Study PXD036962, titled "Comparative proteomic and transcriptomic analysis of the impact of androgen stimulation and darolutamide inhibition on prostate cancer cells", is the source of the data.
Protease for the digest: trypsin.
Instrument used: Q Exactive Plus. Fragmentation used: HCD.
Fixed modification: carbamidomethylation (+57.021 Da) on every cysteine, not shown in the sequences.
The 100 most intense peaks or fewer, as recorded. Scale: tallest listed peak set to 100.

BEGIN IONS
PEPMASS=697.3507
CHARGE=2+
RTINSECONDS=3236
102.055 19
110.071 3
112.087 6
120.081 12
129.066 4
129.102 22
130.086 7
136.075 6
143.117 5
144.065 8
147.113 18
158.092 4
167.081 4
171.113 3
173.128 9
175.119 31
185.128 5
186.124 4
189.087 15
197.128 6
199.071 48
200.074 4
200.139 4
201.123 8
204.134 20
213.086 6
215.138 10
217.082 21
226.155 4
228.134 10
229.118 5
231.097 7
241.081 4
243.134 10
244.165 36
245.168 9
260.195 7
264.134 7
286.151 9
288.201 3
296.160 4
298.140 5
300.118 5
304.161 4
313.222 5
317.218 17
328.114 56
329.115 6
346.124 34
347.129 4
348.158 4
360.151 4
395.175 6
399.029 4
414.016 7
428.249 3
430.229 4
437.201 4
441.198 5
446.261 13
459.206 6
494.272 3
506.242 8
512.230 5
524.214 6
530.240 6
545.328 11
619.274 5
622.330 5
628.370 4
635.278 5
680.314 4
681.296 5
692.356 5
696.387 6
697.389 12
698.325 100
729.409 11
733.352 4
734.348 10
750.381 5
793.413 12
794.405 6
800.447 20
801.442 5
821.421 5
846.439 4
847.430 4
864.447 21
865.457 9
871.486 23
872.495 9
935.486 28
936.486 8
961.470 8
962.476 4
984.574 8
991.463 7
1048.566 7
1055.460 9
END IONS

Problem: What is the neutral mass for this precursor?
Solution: 1392.687 Da; that is (m/z − 1.00728) times 2.

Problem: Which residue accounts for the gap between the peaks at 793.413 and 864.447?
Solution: The observed gap, 71.034, agrees with the residue mass of alanine (A), 71.037.

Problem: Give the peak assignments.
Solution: 147.113 = y1; 204.134 = y2; 317.218 = y3; 446.261 = y4; 545.328 = y5; 793.413 = y7; 864.447 = y8; 935.486 = y9; 1048.566 = y10; 217.082 = b2; 346.124 = b3; 459.206 = b4; 530.240 = b5; 129.102 = y1-H2O; 130.086 = y1-NH3; 186.124 = y2-H2O; 428.249 = y4-H2O; 628.370 = y6-CH4SO; 729.409 = y7-CH4SO; 800.447 = y8-CH4SO; 846.439 = y8-H2O; 847.430 = y8-NH3; 871.486 = y9-CH4SO; 984.574 = y10-CH4SO; 199.071 = b2-H2O; 328.114 = b3-H2O; 441.198 = b4-H2O; 512.230 = b5-H2O; 189.087 = a2; 143.117 = int LG-CO; 171.113 = int LG; 185.128 = int LA; 201.123 = int VE-CO; 213.086 = int TE-H2O; 215.138 = int EL-CO; 229.118 = int VE; 231.097 = int TE; 243.134 = int EL; 348.158 = int TM[+15.9949]V; 102.055 = immonium E; 200.074 = b2-H2O isotope; 329.115 = b3-H2O isotope; 347.129 = b3 isotope; 865.457 = y8 isotope; 872.495 = y9-CH4SO isotope; 936.486 = y9 isotope

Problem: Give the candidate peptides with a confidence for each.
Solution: DTELAATM[+15.9949]VELGK
Confidence in the match: almost certain, 99%

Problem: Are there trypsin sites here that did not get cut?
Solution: Zero.

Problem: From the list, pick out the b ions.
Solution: b2, b3, b4 and b5.

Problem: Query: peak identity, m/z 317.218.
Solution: The m/z 317.218 peak is y3, meaning the last 3 residues (LGK), charge 1+.

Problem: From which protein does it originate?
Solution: PDZ domain-containing protein GIPC1 (GIPC1, O14908), residues 280 to 292.